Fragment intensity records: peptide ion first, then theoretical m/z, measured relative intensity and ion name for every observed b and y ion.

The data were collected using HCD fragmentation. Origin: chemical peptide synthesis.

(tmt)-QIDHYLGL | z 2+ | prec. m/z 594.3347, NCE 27
- 189.12 / 2 = y2
- 302.21 / 5 = y3
- 362.20 / 54 = b4(2+)
- 443.73 / 100 = b5(2+)
- 465.27 / 3 = y4
- 500.28 / 69 = b6(2+)
- 528.79 / 39 = b7(2+)
- 586.34 / 9 = b3
- 602.33 / 2 = y5
- 723.40 / 24 = b4
- 886.46 / 7 = b5

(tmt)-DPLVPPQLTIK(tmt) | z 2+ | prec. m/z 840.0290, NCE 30
- 345.20 / 47 = b1
- 376.28 / 14 = y1
- 442.25 / 2 = b2
- 464.81 / 2 = y6(2+)
- 489.36 / 5 = y2
- 513.33 / 38 = y7(2+)
- 555.33 / 27 = b3
- 590.41 / 6 = y3
- 654.40 / 100 = b4
- 667.93 / 3 = y10(2+)
- 703.49 / 3 = y4
- 751.46 / 2 = b5
- 928.60 / 7 = y6
- 1025.66 / 90 = y7
- 1124.72 / 3 = y8
- 1334.86 / 11 = y10

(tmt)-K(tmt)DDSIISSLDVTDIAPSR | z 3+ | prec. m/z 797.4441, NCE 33
- 175.12 / 11 = y1
- 262.15 / 1 = y2
- 294.22 / 2 = b1(2+)
- 351.73 / 28 = b2(2+)
- 359.20 / 17 = y3
- 409.24 / 100 = b3(2+)
- 430.24 / 20 = y4
- 452.76 / 41 = b4(2+)
- 509.30 / 79 = b5(2+)
- 543.32 / 61 = y5
- 565.84 / 69 = b6(2+)
- 609.36 / 36 = b7(2+)
- 652.88 / 27 = b8(2+)
- 658.35 / 15 = y6
- 702.46 / 3 = b2
- 709.42 / 10 = b9(2+)
- 759.40 / 34 = y7
- 766.93 / 78 = b10(2+)
- 787.43 / 3 = y15(2+)
- 816.47 / 17 = b11(2+)
- 817.48 / 9 = b3
- 858.47 / 30 = y8
- 866.99 / 4 = b12(2+)
- 904.51 / 5 = b4
- 924.50 / 26 = b13(2+)
- 973.49 / 31 = y9
- 981.05 / 3 = b14(2+)
- 1016.56 / 3 = b15(2+)
- 1017.60 / 10 = b5
- 1086.58 / 9 = y10
- 1108.61 / 2 = b17(2+)
- 1130.68 / 5 = b6
- 1173.61 / 11 = y11
- 1217.71 / 2 = b7
- 1260.64 / 27 = y12
- 1373.73 / 9 = y13
- 1573.84 / 5 = y15

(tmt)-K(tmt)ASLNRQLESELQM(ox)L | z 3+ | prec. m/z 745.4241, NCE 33
- 132.10 / 5 = y1
- 279.14 / 40 = y2
- 294.22 / 3 = b1(2+)
- 329.74 / 1 = b2(2+)
- 373.25 / 3 = b3(2+)
- 407.20 / 6 = y3
- 429.79 / 2 = b4(2+)
- 486.82 / 2 = b5(2+)
- 564.87 / 6 = b6(2+)
- 587.43 / 4 = b1
- 628.90 / 5 = b7(2+)
- 685.44 / 6 = b8(2+)
- 749.96 / 19 = b9(2+)
- 793.47 / 12 = b10(2+)
- 858.00 / 100 = b11(2+)
- 914.54 / 58 = b12(2+)
- 978.57 / 54 = b13(2+)
- 1052.09 / 2 = b14(2+)

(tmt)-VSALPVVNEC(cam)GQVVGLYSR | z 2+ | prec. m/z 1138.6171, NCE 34
- 175.12 / 6 = y1
- 262.15 / 3 = y2
- 329.24 / 29 = b1
- 416.27 / 21 = b2
- 425.21 / 5 = y3
- 487.31 / 75 = b3
- 538.30 / 2 = y4
- 595.32 / 11 = y5
- 600.39 / 100 = b4
- 694.39 / 5 = y6
- 697.44 / 3 = b5
- 793.46 / 3 = y7
- 796.51 / 11 = b6
- 838.92 / 3 = y15(2+)
- 895.58 / 9 = b7
- 921.52 / 1 = y8
- 978.54 / 3 = y9
- 1009.62 / 3 = b8
- 1267.61 / 3 = y11
- 1381.65 / 7 = y12
- 1480.72 / 5 = y13
- 1483.78 / 2 = b12
- 1579.79 / 1 = y14
- 1582.85 / 1 = b13
- 1676.84 / 27 = y15
- 1681.91 / 1 = b14
- 1789.93 / 2 = y16
- 1860.96 / 1 = y17
- 1948.00 / 2 = y18

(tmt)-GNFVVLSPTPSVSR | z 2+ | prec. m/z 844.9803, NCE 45
- 175.12 / 41 = y1
- 262.15 / 10 = y2
- 287.19 / 28 = b1
- 401.23 / 72 = b2
- 545.30 / 30 = y5
- 548.30 / 100 = b3
- 647.37 / 90 = b4
- 743.40 / 18 = y7
- 746.44 / 50 = b5
- 830.44 / 14 = y8
- 859.52 / 21 = b6
- 943.52 / 20 = y9
- 946.56 / 13 = b7
- 1042.59 / 15 = y10
- 1141.66 / 6 = y11

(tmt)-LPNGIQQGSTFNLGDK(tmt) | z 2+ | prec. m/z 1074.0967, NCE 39
- 343.25 / 100 = b1
- 376.28 / 94 = y1
- 491.30 / 13 = y2
- 548.32 / 44 = y3
- 554.35 / 11 = b3
- 611.37 / 23 = b4
- 661.41 / 22 = y4
- 724.46 / 19 = b5
- 775.45 / 20 = y5
- 852.51 / 11 = b6
- 902.97 / 6 = y15(2+)
- 922.52 / 15 = y6
- 980.57 / 7 = b7
- 1023.57 / 9 = y7
- 1037.59 / 4 = b8
- 1110.60 / 9 = y8
- 1124.63 / 3 = b9
- 1167.62 / 21 = y9
- 1295.68 / 8 = y10
- 1423.74 / 7 = y11
- 1486.79 / 3 = b12
- 1593.84 / 2 = y13
- 1804.94 / 3 = y15

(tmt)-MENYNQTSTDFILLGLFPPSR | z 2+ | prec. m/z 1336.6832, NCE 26
- 456.26 / 100 = y4
- 490.25 / 21 = b2
- 603.32 / 32 = y5
- 604.30 / 18 = b3
- 767.36 / 22 = b4
- 773.43 / 47 = y7
- 881.40 / 24 = b5
- 886.51 / 17 = y8
- 999.60 / 34 = y9
- 1009.46 / 32 = b6
- 1110.51 / 32 = b7
- 1112.68 / 17 = y10
- 1259.75 / 94 = y11
- 1298.59 / 19 = b9
- 1374.78 / 23 = y12
- 1413.62 / 66 = b10
- 1562.86 / 32 = y14
- 1663.91 / 39 = y15
- 1673.77 / 24 = b12
- 1899.94 / 27 = b14

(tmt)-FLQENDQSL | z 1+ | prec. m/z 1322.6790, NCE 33
- 347.19 / 1 = y3
- 377.24 / 84 = b1
- 490.32 / 72 = b2
- 618.38 / 74 = b3
- 747.42 / 56 = b4
- 861.47 / 28 = b5
- 946.45 / 1 = y8
- 976.49 / 100 = b6
- 1104.55 / 33 = b7
- 1191.58 / 17 = b8

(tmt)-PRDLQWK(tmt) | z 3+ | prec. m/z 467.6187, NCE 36
- 299.68 / 100 = b3(2+)
- 356.22 / 4 = b4(2+)
- 376.28 / 53 = y1
- 420.25 / 23 = b5(2+)
- 513.29 / 4 = b6(2+)
- 562.36 / 47 = y2
- 598.35 / 10 = b3
- 690.41 / 9 = y3
- 711.44 / 6 = b4
- 803.50 / 19 = y4
- 839.49 / 8 = b5
- 1025.57 / 2 = b6

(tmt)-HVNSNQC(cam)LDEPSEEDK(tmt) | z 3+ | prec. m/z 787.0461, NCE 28
- 367.23 / 4 = b1
- 376.28 / 16 = y1
- 391.21 / 4 = b5(2+)
- 455.24 / 29 = b6(2+)
- 466.30 / 8 = b2
- 467.24 / 98 = y6(2+)
- 491.30 / 21 = y2
- 531.76 / 5 = y7(2+)
- 535.26 / 46 = b7(2+)
- 580.34 / 7 = b3
- 589.27 / 2 = y8(2+)
- 591.80 / 11 = b8(2+)
- 620.35 / 22 = y3
- 645.82 / 2 = y9(2+)
- 649.31 / 72 = b9(2+)
- 667.37 / 4 = b4
- 713.83 / 52 = b10(2+)
- 725.83 / 2 = y10(2+)
- 749.39 / 13 = y4
- 762.36 / 4 = b11(2+)
- 836.42 / 20 = y5
- 870.40 / 3 = b13(2+)
- 909.47 / 18 = b6
- 933.47 / 100 = y6
- 934.92 / 2 = b14(2+)
- 1062.52 / 12 = y7
- 1069.50 / 6 = b7
- 1177.54 / 18 = y8
- 1182.59 / 5 = b8
- 1290.63 / 4 = y9
- 1297.62 / 6 = b9
- 1426.66 / 16 = b10
- 1450.66 / 2 = y10

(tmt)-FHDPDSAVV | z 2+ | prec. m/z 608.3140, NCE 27
- 217.15 / 9 = y2
- 363.69 / 1 = b4(2+)
- 421.21 / 14 = b5(2+)
- 464.72 / 31 = b6(2+)
- 500.24 / 100 = b7(2+)
- 514.30 / 3 = b2
- 549.77 / 40 = b8(2+)
- 587.30 / 2 = y6
- 629.32 / 14 = b3
- 841.40 / 3 = b5
- 928.44 / 2 = b6
- 999.47 / 10 = b7
- 1098.54 / 1 = b8

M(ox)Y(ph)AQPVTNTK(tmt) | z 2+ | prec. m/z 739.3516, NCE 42
- 376.28 / 54 = y1
- 391.07 / 100 = b2
- 462.11 / 73 = b3
- 477.32 / 38 = y2
- 590.17 / 10 = b4
- 591.37 / 35 = y3
- 692.41 / 68 = y4
- 791.48 / 16 = y5
- 888.54 / 96 = y6

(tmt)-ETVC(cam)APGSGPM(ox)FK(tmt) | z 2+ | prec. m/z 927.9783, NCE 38
- 359.21 / 64 = b1
- 376.28 / 48 = y1
- 460.26 / 78 = b2
- 523.34 / 31 = y2
- 533.28 / 4 = y8(2+)
- 559.33 / 54 = b3
- 719.36 / 100 = b4
- 767.43 / 4 = y4
- 790.40 / 72 = b5
- 824.45 / 5 = y5
- 887.45 / 8 = b6
- 911.49 / 4 = y6
- 944.47 / 7 = b7
- 968.51 / 2 = y7
- 1031.50 / 11 = b8
- 1065.56 / 13 = y8
- 1088.52 / 12 = b9
- 1136.60 / 2 = y9
- 1296.63 / 2 = y10